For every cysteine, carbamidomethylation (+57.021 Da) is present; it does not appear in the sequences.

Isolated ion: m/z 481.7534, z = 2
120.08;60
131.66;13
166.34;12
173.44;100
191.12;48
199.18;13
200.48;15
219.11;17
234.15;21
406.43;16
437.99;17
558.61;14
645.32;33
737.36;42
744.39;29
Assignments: 120.08 = imm(F); 191.12 = a2; 645.32 = y5; 744.39 = y6; 234.15 = y2; 219.11 = b2
Possible peptides: {"AFVYTFSK": "90%"}
Modifications: none
Chemical formula: C48H67N9O12
Precursor error: +1.4 ppm
Matched intensity: 46%
Backbone bonds with an ion: 3 of 7
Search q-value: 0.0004
Protein's organism: Mus musculus
Observed mass: 961.492 Da
Order not fixed by the main ion series: A1-F2, Y4-F6, S7-K8

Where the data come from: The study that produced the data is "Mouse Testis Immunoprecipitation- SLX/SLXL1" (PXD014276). Source species: Mus musculus. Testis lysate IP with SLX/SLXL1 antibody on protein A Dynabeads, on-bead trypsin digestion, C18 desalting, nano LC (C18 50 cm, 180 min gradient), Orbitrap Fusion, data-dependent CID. Recorded for this sample: material: testis lysate; treatment: SLX/SLXL1 antibody immunoprecipitation. Proteins were cut into peptides with trypsin. The fragments were produced by HCD.